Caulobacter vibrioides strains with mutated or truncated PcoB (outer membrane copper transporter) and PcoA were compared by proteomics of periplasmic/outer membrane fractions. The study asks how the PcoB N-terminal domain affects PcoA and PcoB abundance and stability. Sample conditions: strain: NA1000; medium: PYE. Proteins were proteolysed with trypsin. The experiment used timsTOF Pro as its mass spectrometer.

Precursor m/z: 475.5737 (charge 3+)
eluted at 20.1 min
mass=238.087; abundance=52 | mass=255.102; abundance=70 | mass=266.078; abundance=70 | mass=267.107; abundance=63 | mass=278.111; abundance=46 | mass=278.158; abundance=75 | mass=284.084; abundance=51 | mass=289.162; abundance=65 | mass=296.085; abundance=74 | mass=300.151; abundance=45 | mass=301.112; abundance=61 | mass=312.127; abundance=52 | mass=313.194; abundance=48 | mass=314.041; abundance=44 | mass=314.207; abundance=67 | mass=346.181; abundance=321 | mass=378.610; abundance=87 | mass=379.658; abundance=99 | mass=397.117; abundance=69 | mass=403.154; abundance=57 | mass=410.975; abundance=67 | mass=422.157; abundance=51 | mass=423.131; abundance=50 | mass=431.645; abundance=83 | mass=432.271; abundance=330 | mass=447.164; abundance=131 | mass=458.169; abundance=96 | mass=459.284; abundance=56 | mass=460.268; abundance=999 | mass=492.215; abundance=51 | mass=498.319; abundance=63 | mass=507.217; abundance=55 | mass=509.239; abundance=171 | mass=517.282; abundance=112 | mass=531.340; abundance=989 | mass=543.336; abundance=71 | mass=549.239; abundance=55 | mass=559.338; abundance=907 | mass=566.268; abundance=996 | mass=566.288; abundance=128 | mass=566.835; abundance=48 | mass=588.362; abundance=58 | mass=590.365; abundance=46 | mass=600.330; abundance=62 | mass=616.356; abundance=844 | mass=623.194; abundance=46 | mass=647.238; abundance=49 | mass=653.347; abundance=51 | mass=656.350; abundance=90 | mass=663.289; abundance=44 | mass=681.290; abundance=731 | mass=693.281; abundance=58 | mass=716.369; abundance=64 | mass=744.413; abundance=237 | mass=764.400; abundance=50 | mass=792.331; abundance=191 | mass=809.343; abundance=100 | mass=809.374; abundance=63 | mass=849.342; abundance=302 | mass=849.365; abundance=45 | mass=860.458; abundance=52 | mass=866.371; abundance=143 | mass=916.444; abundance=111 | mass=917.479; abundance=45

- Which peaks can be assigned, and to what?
  289.162 is y2, 346.181 is y3, 509.239 is y4, 566.268 is y5, 681.290 is y6, 809.343 is y7, 866.371 is y8, 313.194 is b3, 460.268 is b4, 559.338 is b5, 616.356 is b6, 744.413 is b7, 492.215 is y4-NH3, 549.239 is y5-NH3, 663.289 is y6-H2O, 792.331 is y7-NH3, 849.342 is y8-NH3, 432.271 is a4, 531.340 is a5, 588.362 is a6, 278.111 is GYG internal, 301.112 is GQD internal

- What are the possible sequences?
  RGVFVGQDGYGNR (prob. 99%)

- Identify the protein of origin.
  NADH dehydrogenase (CCNA_01964, A0A0H3C8M7), residues 23 to 35.

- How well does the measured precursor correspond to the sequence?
  Expected m/z 475.5725; deviation +2.5 ppm.

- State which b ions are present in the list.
  b3, b4, b5, b6 and b7.

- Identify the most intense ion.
  The peak at m/z 460.268 is assigned to b4, which represents the first 4 residues (RGVF), charge 1+.